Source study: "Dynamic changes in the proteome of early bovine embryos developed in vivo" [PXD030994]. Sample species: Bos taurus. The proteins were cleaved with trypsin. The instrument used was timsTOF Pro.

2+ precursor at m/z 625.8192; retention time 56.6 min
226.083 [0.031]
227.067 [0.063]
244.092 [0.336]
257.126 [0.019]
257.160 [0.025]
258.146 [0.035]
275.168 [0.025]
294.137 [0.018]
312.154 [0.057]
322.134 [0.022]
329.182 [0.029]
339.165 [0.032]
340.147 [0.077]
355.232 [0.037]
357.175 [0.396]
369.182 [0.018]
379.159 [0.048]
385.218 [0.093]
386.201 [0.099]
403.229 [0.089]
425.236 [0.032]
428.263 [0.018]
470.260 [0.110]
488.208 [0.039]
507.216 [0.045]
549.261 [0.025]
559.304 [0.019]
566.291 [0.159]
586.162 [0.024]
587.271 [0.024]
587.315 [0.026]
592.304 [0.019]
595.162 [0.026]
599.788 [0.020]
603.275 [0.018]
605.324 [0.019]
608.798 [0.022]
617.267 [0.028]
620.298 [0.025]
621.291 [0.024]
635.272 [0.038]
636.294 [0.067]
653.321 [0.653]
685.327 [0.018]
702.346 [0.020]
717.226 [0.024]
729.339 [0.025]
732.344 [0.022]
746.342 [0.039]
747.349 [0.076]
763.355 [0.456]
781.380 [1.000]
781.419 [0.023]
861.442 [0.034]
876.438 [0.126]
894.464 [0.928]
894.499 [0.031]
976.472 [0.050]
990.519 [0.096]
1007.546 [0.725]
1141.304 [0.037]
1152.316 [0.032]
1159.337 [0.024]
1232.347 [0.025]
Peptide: DQLLQSYQQK
Conf.: 0.99
Also possible: none in contention
Elemental formula: C54H87N15O19
Intensity explained: 77%
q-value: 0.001
Annotation: 275.168 y2+, 403.229 y3+, 566.291 y4+, 653.321 y5+, 781.380 y6+, 894.464 y7+, 1007.546 y8+, 244.092 b2+, 357.175 b3+, 470.260 b4+, 976.472 b8+, 257.160 y2-H2O+, 258.146 y2-NH3+, 385.218 y3-H2O+, 386.201 y3-NH3+, 549.261 y4-NH3+, 636.294 y5-NH3+, 990.519 y8-NH3+, 559.304 y9-H2O++, 226.083 b2-H2O+, 227.067 b2-NH3+, 339.165 b3-H2O+, 340.147 b3-NH3+, 329.182 a3+, 355.232 int. QLL, 379.159 int. QSY, 507.216 int. QSYQ